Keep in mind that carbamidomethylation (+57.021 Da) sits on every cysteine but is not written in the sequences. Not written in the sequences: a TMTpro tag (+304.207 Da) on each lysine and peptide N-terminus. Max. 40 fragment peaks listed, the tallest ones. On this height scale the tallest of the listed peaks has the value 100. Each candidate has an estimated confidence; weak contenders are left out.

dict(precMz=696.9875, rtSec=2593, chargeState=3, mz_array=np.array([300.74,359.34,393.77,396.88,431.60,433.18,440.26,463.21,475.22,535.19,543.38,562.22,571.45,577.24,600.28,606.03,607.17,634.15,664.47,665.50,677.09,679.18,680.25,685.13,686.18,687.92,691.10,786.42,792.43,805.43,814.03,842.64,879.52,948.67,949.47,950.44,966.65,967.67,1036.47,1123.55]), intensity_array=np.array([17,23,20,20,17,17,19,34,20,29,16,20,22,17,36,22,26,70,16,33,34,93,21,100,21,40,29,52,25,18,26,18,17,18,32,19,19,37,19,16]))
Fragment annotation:
y_6 2+ 300.74
y_8 2+ 393.77
b_6 2+ 396.88
b_1 or y_13 3+ 433.18
b_7 2+ 440.26
y_5 463.21
y_9 2+ 475.22
y_11 2+ 562.22
b_3 577.24
y_6 600.28
y_12 2+ 606.03
b_4 664.47
precursor-H2O 3+ 691.10
y_8 786.42
b_6 792.43
b_14 2+ 814.03
b_15 2+ 842.64
b_7 879.52
y_9 949.47
y_9 isotope 950.44
y_10 1036.47
y_11 1123.55
First choice: QGSSAGSSSSYGQ[Deamidated]HGSGSR, highly likely
PTMs: deamidation on Q13
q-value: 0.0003
Protein match: Hornerin (HRNR, Q86YZ3)
Protein positions: 507-525
Observed mass: 2087.941 Da
Residues the ladder does not order: Q1-S3, A5-G6, G12-Q13, S16-R19

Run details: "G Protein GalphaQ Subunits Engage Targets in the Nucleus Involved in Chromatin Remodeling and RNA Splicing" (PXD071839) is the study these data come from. Sample: Homo sapiens. Recorded for this sample: strain: HEK293A; material: cells; extract: streptavidin pulldown of biotinylated proteins; multiplexed conditions: Galphaq(Q209L)-TurboID, Galphaq(wild type)-TurboID, TurboID-CaaX control. The sample was digested using trypsin. Instrument and fragmentation method: Orbitrap Fusion, CID. Fragment masses are of low resolution, good to about 0.5 m/z.